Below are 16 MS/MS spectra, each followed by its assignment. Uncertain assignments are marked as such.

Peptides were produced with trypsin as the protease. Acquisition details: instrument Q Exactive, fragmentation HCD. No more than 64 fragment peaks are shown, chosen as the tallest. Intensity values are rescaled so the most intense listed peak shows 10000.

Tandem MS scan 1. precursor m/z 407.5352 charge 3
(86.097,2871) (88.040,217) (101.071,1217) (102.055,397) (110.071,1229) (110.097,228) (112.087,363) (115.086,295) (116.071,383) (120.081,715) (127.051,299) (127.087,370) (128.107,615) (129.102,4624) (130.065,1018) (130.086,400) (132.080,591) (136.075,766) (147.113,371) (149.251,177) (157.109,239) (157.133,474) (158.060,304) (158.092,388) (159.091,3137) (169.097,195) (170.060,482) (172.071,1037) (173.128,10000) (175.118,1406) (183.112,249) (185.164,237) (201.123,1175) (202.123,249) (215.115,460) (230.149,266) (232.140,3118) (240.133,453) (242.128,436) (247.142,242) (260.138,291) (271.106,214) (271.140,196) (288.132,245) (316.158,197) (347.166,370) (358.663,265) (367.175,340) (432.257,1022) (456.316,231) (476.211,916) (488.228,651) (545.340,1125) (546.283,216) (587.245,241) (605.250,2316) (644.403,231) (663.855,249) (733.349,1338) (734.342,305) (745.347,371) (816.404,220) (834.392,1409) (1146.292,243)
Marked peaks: -
Top candidate: unknown

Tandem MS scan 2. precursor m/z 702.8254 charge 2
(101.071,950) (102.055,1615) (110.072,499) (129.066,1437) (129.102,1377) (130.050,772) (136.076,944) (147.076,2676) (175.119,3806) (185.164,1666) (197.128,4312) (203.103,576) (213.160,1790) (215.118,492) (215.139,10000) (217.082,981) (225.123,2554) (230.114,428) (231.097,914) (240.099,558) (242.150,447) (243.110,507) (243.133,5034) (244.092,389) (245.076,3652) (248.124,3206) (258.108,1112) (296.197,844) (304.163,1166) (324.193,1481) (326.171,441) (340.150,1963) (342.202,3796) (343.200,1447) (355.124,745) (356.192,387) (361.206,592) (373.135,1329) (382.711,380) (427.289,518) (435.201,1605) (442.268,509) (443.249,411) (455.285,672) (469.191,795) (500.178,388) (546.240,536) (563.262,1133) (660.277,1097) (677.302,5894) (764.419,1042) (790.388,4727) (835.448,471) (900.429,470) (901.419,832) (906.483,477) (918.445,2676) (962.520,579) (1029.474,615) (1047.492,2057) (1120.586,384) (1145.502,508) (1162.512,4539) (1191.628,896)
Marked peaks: -
Top candidate: unassigned

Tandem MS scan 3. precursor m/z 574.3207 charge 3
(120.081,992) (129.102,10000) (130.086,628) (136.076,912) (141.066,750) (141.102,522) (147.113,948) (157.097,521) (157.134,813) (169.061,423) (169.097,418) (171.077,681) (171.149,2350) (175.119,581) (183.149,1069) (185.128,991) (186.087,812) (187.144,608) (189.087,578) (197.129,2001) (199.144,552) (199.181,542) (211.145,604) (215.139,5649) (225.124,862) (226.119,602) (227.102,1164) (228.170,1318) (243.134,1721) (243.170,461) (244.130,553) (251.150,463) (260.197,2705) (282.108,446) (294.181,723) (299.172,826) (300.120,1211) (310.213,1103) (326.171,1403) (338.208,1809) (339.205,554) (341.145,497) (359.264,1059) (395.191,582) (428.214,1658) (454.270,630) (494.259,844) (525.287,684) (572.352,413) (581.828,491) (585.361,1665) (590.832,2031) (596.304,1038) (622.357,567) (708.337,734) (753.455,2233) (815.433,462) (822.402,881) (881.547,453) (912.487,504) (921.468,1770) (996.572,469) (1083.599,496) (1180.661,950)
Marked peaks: -
Top candidate: unidentified

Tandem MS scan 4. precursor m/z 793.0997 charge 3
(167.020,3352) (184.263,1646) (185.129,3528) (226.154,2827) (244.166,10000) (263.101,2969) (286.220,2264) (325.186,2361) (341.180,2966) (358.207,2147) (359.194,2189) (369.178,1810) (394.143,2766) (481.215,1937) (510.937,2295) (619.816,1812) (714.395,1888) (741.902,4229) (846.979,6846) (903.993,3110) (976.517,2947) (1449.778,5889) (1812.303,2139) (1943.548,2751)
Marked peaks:
b2 185.129
y2-18 226.154
y2 244.166
int LNP 325.186
y3-17 341.180
y3 358.207
y13(2+) 741.902
y15(2+) 846.979
y16(2+) 903.993
Top candidate: ALTN[Deamidated]GLNPLGGIWAREELINPK
Confidence: high, 90%
Monoisotopic mass: 2376.2801 Da
Cleavages seen: 6 of 21

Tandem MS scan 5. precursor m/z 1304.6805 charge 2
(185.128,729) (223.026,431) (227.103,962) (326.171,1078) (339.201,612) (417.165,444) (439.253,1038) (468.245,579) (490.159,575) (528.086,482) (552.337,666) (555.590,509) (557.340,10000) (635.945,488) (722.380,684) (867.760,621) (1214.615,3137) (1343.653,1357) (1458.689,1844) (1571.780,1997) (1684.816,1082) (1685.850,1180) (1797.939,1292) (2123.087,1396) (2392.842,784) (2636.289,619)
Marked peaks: -
Top candidate: unidentified

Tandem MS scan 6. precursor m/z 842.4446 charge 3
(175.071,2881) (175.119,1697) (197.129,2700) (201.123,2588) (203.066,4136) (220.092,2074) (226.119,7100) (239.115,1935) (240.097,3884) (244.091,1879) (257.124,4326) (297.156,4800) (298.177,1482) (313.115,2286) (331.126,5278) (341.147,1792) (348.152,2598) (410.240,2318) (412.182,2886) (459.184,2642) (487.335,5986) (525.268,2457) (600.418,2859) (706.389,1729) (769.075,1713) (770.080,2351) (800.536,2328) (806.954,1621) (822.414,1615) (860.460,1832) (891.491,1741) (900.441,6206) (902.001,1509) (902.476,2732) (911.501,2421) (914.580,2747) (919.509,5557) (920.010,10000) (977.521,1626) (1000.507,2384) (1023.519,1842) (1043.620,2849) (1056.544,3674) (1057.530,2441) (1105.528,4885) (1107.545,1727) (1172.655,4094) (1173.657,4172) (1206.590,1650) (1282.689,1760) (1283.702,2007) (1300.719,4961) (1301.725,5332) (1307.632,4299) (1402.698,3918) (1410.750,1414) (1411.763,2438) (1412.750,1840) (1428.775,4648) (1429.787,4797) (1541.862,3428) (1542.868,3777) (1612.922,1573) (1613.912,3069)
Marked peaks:
a2 175.071
b2 203.066
int PQA 297.156
b3-18 313.115
b3 331.126
int DPQ 341.147
int PQAL 410.240
int DPQA 412.182
b4 459.184
y4 487.335
y5 600.418
y7 800.536
y14(2+) 806.954
y8 914.580
y16(2+) 919.509
y16(2+) M+1 920.010
y9 1043.620
y10 1172.655
y10 M+1 1173.657
y11-17 1283.702
y11 1300.719
y11 M+1 1301.725
y12-17 1411.763
y12 1428.775
y12 M+1 1429.787
y13 1541.862
y13 M+1 1542.868
Top candidate: SDQQLDPQALQQEENSLIALRK picked at isotope +1
Confidence: high, 90%
Monoisotopic mass: 2523.2929 Da
Cleavages seen: 14 of 21

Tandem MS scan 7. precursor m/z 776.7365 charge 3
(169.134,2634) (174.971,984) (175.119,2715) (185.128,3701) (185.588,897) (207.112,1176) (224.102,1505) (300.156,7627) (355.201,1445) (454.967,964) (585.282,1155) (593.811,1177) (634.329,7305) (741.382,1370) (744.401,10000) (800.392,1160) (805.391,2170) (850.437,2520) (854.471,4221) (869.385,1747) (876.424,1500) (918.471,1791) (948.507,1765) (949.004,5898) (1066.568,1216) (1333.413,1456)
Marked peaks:
y1 175.119
b2 185.128
b3 300.156
y5 634.329
y13(2+) 744.401
y15(2+) 850.437
y17(2+) 948.507
y17(2+) M+1 949.004
Top candidate: ALDMPVPDPASITLRDPSQFR picked at isotope +2
Confidence: high, 90%
Monoisotopic mass: 2325.1787 Da
Cleavages seen: 7 of 20

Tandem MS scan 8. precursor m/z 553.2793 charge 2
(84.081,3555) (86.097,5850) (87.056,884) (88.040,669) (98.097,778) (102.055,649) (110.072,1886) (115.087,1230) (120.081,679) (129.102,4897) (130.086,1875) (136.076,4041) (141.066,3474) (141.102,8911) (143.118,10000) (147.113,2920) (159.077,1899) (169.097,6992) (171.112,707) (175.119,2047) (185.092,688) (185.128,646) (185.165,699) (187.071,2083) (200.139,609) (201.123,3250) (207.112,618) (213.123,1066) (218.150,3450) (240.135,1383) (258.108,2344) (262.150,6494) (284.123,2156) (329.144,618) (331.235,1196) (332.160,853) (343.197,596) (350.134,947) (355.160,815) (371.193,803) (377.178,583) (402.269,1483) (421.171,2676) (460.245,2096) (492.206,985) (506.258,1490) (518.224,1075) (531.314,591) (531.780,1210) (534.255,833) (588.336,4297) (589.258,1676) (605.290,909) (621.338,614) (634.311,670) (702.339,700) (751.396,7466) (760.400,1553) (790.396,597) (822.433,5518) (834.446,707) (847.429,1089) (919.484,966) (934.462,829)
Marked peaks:
Imm-K-17 84.081
Imm-L/I 86.097
Imm-D 88.040
y1-18 129.102
y1-17 130.086
Imm-Y 136.076
y1 147.113
a2 159.077
b2 187.071
y2-18 200.139
y2-17 201.123
y2 218.150
int GE[Methyl]G 258.108
b3 284.123
y3 331.235
int PAY 332.160
b4 355.160
int GE[Methyl]GI 371.193
int YGE[Methyl]G 421.171
y9(2+) 460.245
b5 518.224
y5 531.314
y6 588.336
int PAYGE[Methyl]G 589.258
y7 751.396
y8 822.433
y9 919.484
Top candidate: ADPAYGE[Methyl]GIAK
Confidence: low, 45%

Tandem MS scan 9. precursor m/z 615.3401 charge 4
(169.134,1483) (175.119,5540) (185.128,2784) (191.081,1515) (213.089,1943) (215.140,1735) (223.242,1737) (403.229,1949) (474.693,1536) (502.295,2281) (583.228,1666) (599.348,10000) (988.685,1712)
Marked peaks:
y1 175.119
b2 185.128
y3 403.229
y4 502.295
y5 599.348
Top candidate: AIDTKDAEKAQAAYVLAVPVIDR picked at isotope +1
Confidence: low, 60%

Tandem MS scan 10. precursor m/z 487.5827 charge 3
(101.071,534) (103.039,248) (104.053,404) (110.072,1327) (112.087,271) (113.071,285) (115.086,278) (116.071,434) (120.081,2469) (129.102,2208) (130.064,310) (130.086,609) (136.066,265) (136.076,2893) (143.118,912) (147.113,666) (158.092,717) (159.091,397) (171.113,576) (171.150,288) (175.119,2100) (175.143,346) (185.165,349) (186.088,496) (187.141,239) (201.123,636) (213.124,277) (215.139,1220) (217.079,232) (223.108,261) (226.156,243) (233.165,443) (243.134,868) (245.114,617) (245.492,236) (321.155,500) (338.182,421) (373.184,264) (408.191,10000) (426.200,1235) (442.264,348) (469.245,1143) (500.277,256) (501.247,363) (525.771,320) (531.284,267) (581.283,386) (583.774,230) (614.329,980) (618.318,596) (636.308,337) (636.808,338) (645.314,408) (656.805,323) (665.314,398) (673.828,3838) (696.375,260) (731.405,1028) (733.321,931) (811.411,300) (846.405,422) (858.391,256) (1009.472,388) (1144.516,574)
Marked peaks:
Imm-Q 101.071
Imm-R-17 112.087
Imm-F 120.081
Imm-Y 136.076
a2 143.118
y1-17 158.092
b2 171.113
y1 175.119
y2-17 321.155
y2 338.182
y3 501.247
y8(2+) 581.283
y4 614.329
y9-18(2+) 636.308
y9-17(2+) 636.808
y9(2+) 645.314
y10-17(2+) 665.314
y10(2+) 673.828
b7 846.405
y6 858.391
Top candidate: IGQFREDLYYR picked at isotope +1
Confidence: very high, 99%
Monoisotopic mass: 1458.7256 Da
Cleavages seen: 8 of 10

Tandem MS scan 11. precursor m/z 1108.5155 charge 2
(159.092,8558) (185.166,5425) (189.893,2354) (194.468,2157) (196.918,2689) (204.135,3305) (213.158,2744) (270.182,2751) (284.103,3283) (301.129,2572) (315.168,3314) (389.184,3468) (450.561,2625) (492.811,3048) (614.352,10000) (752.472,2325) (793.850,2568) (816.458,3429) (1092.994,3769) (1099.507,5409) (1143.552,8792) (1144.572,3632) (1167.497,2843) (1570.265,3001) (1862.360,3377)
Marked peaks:
Imm-W 159.092
a2 185.166
y2 204.135
b2 213.158
int WN 301.129
y3-18 315.168
y6 614.352
p-17(2+) 1099.507
y11 1143.552
Top candidate: LVWNWDSGNPDDTTPLAEGK picked at isotope +1
Confidence: low, 45%
Next best: LVWN[Deamidated]WDSGNPDDTTPLAEGK, very low, 25%; LVWNWDSGN[Deamidated]PDDTTPLAEGK, very low, 20%
The 1 Da shift has two readings: isotope or deamidation.

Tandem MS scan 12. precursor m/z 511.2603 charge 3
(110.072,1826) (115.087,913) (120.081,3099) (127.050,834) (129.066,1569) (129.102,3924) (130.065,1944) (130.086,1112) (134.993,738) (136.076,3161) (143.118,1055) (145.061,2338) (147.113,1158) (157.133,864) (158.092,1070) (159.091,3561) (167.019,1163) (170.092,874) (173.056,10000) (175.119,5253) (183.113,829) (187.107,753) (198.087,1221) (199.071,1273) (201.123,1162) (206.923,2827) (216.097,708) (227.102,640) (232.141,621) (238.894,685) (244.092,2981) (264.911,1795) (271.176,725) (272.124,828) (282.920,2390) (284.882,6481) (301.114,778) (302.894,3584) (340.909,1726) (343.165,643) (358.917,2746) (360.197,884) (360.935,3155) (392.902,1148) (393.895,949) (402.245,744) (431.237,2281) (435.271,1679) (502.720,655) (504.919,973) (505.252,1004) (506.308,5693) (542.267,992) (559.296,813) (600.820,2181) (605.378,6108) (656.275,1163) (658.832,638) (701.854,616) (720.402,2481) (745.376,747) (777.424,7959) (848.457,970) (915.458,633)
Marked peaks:
y1-17 158.092
Imm-W 159.091
y1 175.119
b2-18 198.087
b2-17 199.071
b2 216.097
y3 360.197
y4 431.237
p-18(3+) 504.919
p-17(3+) 505.252
y5-17 542.267
y5 559.296
y9(2+) 600.820
b5-17 656.275
y11(2+) 701.854
y6 745.376
Top candidate: QSDWRLWQAGQR picked at isotope +1
Confidence: very high, 99%
Monoisotopic mass: 1529.7488 Da
Cleavages seen: 8 of 11

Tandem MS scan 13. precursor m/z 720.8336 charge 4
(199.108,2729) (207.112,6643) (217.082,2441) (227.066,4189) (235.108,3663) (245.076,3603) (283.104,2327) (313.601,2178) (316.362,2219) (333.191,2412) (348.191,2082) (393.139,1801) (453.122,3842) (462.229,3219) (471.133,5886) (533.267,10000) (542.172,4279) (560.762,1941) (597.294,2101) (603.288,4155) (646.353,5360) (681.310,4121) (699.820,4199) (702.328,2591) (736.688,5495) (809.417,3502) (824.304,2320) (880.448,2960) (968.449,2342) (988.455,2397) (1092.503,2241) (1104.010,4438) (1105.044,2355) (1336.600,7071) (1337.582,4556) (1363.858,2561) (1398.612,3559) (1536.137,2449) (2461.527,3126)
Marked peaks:
int PT 199.108
int AY-28 207.112
a2 217.082
b2-18 227.066
int AY 235.108
b2 245.076
y3 333.191
int AYL 348.191
y4 462.229
b4-18 471.133
y5 533.267
b5-18 542.172
y6 646.353
y7 809.417
y8 880.448
y10-18 1092.503
y20(2+) 1104.010
y12 1336.600
Top candidate: EDEDALPTEADKTKPEDDAYLAETGR picked at isotope +1
Confidence: high, 90%
Monoisotopic mass: 2878.2992 Da
Cleavages seen: 9 of 25

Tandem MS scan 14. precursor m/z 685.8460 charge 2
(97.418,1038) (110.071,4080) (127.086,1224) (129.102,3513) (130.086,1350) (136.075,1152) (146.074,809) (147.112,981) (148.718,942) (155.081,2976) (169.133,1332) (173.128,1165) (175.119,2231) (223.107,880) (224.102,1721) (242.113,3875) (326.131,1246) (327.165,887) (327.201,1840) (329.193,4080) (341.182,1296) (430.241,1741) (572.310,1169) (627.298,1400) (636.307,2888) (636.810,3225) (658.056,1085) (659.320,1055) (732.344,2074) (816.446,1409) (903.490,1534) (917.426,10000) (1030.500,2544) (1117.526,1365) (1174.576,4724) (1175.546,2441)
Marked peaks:
int PG-28 127.086
int PG 155.081
a2 169.133
y1 175.119
int PGS-18 224.102
int PGS 242.113
int QTP 327.165
y3 329.193
b4 341.182
y4 430.241
y12-18(2+) 627.298
y12(2+) 636.307
y12(2+) M+1 636.810
y6 732.344
y8 917.426
y9 1030.500
y11 1174.576
Top candidate: VPGSIGQC[Propionamide]QTPGR
Confidence: moderate, 75%

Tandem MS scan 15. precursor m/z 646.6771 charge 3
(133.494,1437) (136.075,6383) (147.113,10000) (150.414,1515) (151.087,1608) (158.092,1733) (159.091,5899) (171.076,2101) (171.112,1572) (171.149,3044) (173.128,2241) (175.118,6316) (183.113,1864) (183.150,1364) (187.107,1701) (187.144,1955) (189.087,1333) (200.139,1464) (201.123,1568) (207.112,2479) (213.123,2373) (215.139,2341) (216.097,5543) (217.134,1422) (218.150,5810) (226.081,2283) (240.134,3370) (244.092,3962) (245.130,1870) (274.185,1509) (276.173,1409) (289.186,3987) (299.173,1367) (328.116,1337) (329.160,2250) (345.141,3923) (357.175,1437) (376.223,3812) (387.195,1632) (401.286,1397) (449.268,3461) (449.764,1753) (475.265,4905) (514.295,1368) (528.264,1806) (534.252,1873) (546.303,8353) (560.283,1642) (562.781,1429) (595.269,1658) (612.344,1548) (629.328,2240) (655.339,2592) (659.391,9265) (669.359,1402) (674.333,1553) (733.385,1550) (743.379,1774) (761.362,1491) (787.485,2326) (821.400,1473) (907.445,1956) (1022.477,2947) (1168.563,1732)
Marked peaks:
y1 147.113
Imm-W 159.091
y2-18 200.139
y2-17 201.123
b2-17 213.123
y2 218.150
y3 289.186
int AWA 329.160
int TNE 345.141
int NEL 357.175
y8-17(2+) 449.764
y4 475.265
y5 546.303
b6-18 655.339
y6 659.391
y7 787.485
b8 907.445
b9 1022.477
Top candidate: KTNELSSFDQKLAWAAK picked at isotope +1
Confidence: very high, 99%
Monoisotopic mass: 1936.0054 Da
Cleavages seen: 9 of 16

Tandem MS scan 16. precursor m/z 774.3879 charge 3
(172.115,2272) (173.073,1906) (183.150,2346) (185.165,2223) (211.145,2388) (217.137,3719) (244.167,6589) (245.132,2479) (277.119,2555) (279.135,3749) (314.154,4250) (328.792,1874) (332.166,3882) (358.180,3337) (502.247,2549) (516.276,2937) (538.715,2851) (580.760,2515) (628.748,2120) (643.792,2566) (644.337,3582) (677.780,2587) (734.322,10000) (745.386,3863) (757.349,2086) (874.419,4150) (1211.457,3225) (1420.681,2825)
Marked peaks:
int PL-28 183.150
int PL 211.145
a2 217.137
y2 244.167
b2 245.132
int FE 277.119
b3-18 314.154
b3 332.166
int PLM[Oxidation] 358.180
y11-18(2+) 502.247
y6 516.276
y8 644.337
y9 745.386
y10 874.419
y16 1420.681
Top candidate: MLSIVPLM[Oxidation]N[Deamidated]GGGLFETGAGGSAPK
Confidence: high, 90%
Monoisotopic mass: 2320.1443 Da
Cleavages seen: 8 of 23